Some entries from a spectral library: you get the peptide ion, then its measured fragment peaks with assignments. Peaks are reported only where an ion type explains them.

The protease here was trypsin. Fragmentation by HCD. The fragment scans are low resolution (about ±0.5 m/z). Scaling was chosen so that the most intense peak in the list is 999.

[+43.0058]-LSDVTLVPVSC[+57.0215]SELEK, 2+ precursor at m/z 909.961
157.06	324	b1
244.15	154	b2
341.09	260	b3-H2O
359.12	327	b3
430.26	132	a4
541.28	999	b5-H2O
542.33	298	b5-H2O 13C
559.30	340	b5
654.44	137	b6-H2O
765.46	129	y6
852.49	141	y7
951.52	149	y8
1048.64	854	y9
1049.62	443	y9 13C
1147.75	109	y10
1361.80	159	y12
How sure: high, 85%